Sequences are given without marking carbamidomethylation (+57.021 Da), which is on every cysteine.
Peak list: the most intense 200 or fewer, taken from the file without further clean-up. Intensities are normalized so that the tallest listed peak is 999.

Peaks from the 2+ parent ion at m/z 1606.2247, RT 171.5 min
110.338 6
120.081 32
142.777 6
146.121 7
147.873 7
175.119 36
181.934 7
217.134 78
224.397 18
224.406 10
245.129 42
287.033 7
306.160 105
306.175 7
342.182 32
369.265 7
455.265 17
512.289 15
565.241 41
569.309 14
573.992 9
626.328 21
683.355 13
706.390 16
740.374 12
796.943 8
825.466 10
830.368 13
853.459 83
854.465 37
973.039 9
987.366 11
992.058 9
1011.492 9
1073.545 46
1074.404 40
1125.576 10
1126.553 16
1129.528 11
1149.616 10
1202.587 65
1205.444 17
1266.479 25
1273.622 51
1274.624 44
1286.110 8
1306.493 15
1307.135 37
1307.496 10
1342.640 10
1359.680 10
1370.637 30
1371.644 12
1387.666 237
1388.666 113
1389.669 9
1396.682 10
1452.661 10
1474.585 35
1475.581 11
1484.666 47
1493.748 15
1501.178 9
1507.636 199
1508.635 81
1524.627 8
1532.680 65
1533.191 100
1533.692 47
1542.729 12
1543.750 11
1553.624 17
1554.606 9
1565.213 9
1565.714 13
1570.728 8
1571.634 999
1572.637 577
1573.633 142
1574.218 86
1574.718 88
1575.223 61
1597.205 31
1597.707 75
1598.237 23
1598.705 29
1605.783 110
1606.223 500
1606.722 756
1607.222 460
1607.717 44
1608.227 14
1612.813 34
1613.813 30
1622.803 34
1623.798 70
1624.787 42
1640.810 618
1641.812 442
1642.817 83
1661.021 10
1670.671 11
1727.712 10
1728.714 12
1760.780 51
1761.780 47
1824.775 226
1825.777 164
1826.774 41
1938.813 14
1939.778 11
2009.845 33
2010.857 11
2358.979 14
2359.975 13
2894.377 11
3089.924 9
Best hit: FPPLGGGGGIGYEANPGVPPATMSGSMM(ox)GSDMR, 50%; or FPPLGGGGGIGYEANPGVPPATMSGSM(ox)MGSDMR, 45%
Organism: Homo sapiens
Neutral mass: 3210.435 Da
Assignments under the best match: 1571.634 = y15, 1606.722 = p²⁺ 13C, 1640.810 = b18, 1572.637 = y15 13C, 1606.223 = p²⁺, 1607.222 = p²⁺ 13C2, 1641.812 = b18 13C, 1387.666 = b15, 1824.775 = y18, 1507.636 = y15-CH4SO, 1825.777 = y18 13C, 1573.633 = y15 13C2, 1388.666 = b15 13C, 306.160 = y2, 1533.191 = y32²⁺ 13C, 1574.718 = p-CH4SO²⁺ 13C, 1574.218 = p-CH4SO²⁺, 853.459 = b10, 1642.817 = b18 13C2, 1508.635 = y15-CH4SO 13C, 217.134 = a2, 1597.707 = p-NH3²⁺, 1623.798 = b18-NH3, 1532.680 = y32²⁺, 1202.587 = b13, 1575.223 = p-CH4SO²⁺ 13C2, 1273.622 = b14, 1760.780 = y18-CH4SO, 1761.780 = y18-CH4SO 13C, 1533.692 = y32²⁺ 13C2, 1073.545 = b12, 1607.717 = p²⁺ 13C3, 1274.624 = b14 13C, 245.129 = b2, 1624.787 = b18-NH3 13C, 565.241 = y5, 1826.774 = y18 13C2, 1074.404 = y10, 854.465 = b10 13C, 175.119 = y1, 1474.585 = y14, 1622.803 = b18-H2O, 1612.813 = a18, 2009.845 = y20, 342.182 = b3, 120.081 = immonium F, 1597.205 = p-H2O²⁺, 1370.637 = b15-NH3, 1613.813 = a18 13C, 626.328 = b7, 1553.624 = y15-H2O, 1205.444 = y11, 455.265 = b4, 1306.493 = y12, 512.289 = b5, 2358.979 = y23, 1938.813 = y19, 569.309 = b6, 683.355 = b8, 2359.975 = y23 13C, 1728.714 = y17 13C, 740.374 = b9, 1371.644 = b15-NH3 13C, 987.366 = y9, 1475.581 = y14 13C, 2010.857 = y20 13C, 1727.712 = y17, 825.466 = a10, 1307.496 = y12 13C, 1359.680 = a15, 1554.606 = y15-NH3, 1389.669 = b15 13C2

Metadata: Sample from Homo sapiens. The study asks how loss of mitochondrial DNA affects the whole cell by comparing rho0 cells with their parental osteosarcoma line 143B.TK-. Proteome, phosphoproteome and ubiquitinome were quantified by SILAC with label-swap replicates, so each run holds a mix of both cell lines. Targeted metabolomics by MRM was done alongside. Sample conditions: material: cells; strain: 143B.TK- and its rho0 derivative (mixed); method: SILAC labelling, Q Exactive; silac mix: rho0 cells versus parental 143B.TK- cells. Proteins were proteolysed with trypsin. Which fragmentation method? HCD.